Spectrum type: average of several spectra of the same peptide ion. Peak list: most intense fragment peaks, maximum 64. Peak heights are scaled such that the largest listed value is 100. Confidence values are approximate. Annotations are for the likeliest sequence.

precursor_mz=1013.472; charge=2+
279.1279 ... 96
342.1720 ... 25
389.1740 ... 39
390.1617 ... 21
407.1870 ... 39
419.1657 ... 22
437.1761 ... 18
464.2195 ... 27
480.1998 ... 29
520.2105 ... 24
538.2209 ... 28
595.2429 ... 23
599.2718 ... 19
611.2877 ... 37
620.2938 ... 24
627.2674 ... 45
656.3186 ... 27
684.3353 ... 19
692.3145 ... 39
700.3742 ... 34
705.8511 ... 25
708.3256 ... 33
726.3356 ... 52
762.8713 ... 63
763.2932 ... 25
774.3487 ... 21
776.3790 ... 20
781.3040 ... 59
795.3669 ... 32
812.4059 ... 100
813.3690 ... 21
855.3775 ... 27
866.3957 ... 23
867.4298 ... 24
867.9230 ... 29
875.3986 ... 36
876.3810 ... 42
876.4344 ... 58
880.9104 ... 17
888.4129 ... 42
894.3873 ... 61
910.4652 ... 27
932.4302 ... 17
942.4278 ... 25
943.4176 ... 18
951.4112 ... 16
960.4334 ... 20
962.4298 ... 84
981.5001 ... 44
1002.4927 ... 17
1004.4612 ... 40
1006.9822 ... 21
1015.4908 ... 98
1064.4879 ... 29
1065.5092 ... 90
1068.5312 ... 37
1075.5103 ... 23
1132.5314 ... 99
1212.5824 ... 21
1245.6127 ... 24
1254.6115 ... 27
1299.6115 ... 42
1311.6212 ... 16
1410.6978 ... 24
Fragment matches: 419.1657 [b3-H2O], 437.1761 [b3], 464.2195 [y4], 520.2105 [b4-H2O], 538.2209 [b4], 595.2429 [b5], 611.2877 [y5], 763.2932 [b7-H2O], 774.3487 [y6], 781.3040 [b7], 795.3669 [y15²⁺], 866.3957 [a8], 875.3986 [y7], 876.3810 [b8-H2O], 888.4129 [y16²⁺], 894.3873 [b8], 951.4112 [b9], 962.4298 [y8], 1004.4612 [parent-H2O²⁺], 1064.4879 [b10], 1075.5103 [y9], 1132.5314 [y10], 1245.6127 [y11]
Top candidate: YSWTGGEIGLSTYFSMAR
Estimated confidence: high, 99%
Alternatives: none in contention
Mods: none
Bonds covered: 12 of 17
Residues whose order the peaks leave open: Y1-S2, G6-E7, S15-R18

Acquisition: The sample under study is from Zea mays. Peptides were fragmented with CID.